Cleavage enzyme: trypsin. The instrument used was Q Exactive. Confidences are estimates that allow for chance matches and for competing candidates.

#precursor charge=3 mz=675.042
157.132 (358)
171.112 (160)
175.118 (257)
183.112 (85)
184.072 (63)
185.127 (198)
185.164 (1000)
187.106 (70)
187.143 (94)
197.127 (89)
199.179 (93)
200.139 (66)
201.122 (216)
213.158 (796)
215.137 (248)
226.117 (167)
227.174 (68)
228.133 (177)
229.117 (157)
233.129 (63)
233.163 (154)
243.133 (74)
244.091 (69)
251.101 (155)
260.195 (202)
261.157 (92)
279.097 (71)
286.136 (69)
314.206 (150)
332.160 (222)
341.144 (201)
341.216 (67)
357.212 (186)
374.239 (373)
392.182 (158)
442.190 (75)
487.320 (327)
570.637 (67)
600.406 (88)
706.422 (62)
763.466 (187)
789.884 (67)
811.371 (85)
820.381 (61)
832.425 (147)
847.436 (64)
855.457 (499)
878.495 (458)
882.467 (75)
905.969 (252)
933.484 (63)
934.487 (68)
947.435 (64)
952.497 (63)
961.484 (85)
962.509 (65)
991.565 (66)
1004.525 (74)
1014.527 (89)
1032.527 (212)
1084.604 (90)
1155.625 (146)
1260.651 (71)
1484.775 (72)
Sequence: VLTPQDTLAAIDYLINLK and a sodium ion in place of a proton (+21.982 Da), position not fixed by the fragments (prob. 0.90)
Measured neutral mass: 2022.104 Da
Fragment ions: {"260.195": "y2", "374.239": "y3", "487.320": "y4", "600.406": "y5", "763.466": "y6", "878.495": "y7", "991.565": "y8", "1484.775": "y13", "855.457": "y15++", "570.637": "y15+++", "905.969": "y16++", "962.509": "y17++", "213.158": "b2", "314.206": "b3", "961.484": "b9", "1032.527": "b10", "1260.651": "b12", "357.212": "y3-NH3", "1014.527": "b10-H2O", "185.164": "a2", "1004.525": "a10", "157.132": "internal-LA-CO", "185.127": "internal-LA", "187.143": "internal-LT-CO", "197.127": "internal-LT-H2O", "199.179": "internal-LI-CO", "200.139": "internal-IN-CO", "201.122": "internal-ID-CO", "215.137": "internal-LT", "226.117": "internal-PQ", "227.174": "internal-LI", "228.133": "internal-IN", "229.117": "internal-ID", "251.101": "internal-DY-CO", "279.097": "internal-DY", "341.216": "internal-LIN", "392.182": "internal-IDY"}